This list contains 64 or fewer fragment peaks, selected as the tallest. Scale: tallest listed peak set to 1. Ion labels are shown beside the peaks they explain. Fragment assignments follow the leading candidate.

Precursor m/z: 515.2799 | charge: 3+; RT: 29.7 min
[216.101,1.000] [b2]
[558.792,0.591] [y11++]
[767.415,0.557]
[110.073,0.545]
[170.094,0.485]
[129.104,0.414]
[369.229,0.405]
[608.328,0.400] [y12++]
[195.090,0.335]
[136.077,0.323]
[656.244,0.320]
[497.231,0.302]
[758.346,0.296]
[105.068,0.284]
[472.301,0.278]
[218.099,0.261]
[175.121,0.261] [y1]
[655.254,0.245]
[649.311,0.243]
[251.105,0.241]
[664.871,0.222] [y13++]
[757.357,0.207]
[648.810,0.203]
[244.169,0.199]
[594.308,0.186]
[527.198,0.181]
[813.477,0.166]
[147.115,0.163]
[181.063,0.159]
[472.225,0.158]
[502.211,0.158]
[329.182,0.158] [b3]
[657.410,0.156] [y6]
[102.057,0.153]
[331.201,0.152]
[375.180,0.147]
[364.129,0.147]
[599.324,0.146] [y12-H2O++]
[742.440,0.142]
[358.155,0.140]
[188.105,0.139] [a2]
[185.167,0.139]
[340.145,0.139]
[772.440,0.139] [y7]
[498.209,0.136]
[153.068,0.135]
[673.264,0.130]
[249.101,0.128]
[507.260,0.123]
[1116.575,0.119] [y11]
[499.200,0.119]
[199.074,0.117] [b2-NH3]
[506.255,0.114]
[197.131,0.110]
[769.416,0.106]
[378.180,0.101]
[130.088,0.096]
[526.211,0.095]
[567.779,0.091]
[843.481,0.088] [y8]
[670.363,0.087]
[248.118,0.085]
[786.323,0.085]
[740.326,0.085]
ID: SQIVGTDAN(+0.98)GKPVTR
Match confidence: almost certain
Other candidates: none in contention
Elemental formula: C64H110N20O24
Share of listed intensity explained: 26%
Bonds covered: 7 of 14
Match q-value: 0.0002
Source protein: Transposase (KIJ12_07170, A0A9Q3SZI7)
Measured neutral mass: 1542.818 Da

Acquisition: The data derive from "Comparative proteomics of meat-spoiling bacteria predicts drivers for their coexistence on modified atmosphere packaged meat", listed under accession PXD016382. The sample: material: bacterial cells; medium: meat simulation medium; time: exponential growth phase. Enzyme used for proteolysis: trypsin. How were the spectra acquired? On Q Exactive HF-X, using HCD.